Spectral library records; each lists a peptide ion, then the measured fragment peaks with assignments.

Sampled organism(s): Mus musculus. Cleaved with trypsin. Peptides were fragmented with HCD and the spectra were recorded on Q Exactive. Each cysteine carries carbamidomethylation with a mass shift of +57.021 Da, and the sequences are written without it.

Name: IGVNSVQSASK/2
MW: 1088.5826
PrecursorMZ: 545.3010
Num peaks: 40
155.118 9
157.097 21
171.113 61 b2
175.119 100
182.129 8
197.129 10
200.139 11
201.123 10
204.135 25
210.124 45
214.119 19
216.134 7 y2-H2O
225.098 9
225.159 9
228.134 26
229.118 6
234.145 7 y2
271.146 7
271.175 8
299.170 7
301.151 9 internal-VNS
305.180 11 y3
343.162 25
390.234 9
392.214 38 y4
503.248 10 y5-NH3
517.346 22
518.347 23
520.273 29 y5
619.341 26 y6
632.374 25
633.377 36
706.372 45 y7
746.459 26
803.394 8 y8-NH3
820.415 66 y8
861.486 25
932.523 9
958.511 9
976.512 36 y10
How sure: almost certain, 99%

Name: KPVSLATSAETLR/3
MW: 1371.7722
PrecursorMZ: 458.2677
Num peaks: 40
155.081 9 internal-AT-H2O
157.097 11
158.092 11 y1-NH3
159.076 8 internal-SA
161.128 8
165.076 8
169.133 16 internal-PV-CO
171.077 9
171.113 11
173.092 11 internal-AT
173.129 8 internal-SL-CO
175.119 100 y1
183.149 14
185.165 10
187.090 9
187.144 8 internal-TL-CO
197.129 38 internal-PV
199.181 14
201.124 11 internal-SL
213.086 9
215.116 8
215.139 30 internal-TL
216.103 8
216.121 58
228.135 9
260.198 7
284.159 10 internal-PVS
288.202 9 y2
307.212 9 b3-H2O
389.251 35 y3
432.253 11
518.293 45 y4
525.338 13 b5
561.302 12
589.328 50 y5
596.378 33 b6
676.360 46 y6
777.416 8 y7
1182.698 8
1268.238 8
How sure: almost certain, 99%

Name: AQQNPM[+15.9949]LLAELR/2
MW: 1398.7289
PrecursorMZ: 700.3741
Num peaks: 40
155.081 18
173.092 13
175.119 13 y1
181.097 9
183.076 40 b2-NH3
197.129 12
199.108 8
200.103 30 b2
201.087 22
215.139 15
225.124 8
227.102 7
240.098 6
242.150 7
243.108 9
243.134 13
245.095 6
284.123 11
288.203 18 y2
302.134 7
312.119 17
326.171 8
328.161 8 b3
330.129 21
341.145 11
402.245 10
485.273 11
488.281 11 y4
601.367 9 y5
629.372 12
711.365 6
714.449 11 y6
855.467 100
894.542 35 y8-CH4SO
912.484 9
956.512 22
958.534 18 y8
1008.588 12 y9-CH4SO
1069.604 13
1136.644 7 y10-CH4SO
How sure: almost certain, 99%

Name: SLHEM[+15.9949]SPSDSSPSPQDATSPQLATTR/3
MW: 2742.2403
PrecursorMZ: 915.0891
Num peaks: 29
157.097 12
175.119 37 y1
194.297 11
226.118 71 internal-PQ
259.396 9
324.124 9
341.146 76 internal-PQD
377.212 18 y3
412.181 12 internal-PQDA
448.250 20 y4
467.225 21 b4
561.331 11 y5
682.169 11
701.294 13 b6
718.747 10
786.445 100 y7
873.480 55 y8
974.520 63 y9
1000.414 16 b9
1027.551 11 y10-H2O
1045.559 18 y10
1046.581 18
1156.454 14 b11-H2O
1160.589 50 y11
1174.458 13 b11
1340.560 15 b13-H2O
1385.700 22 y13
2286.829 14
2510.082 15
How sure: almost certain, 99%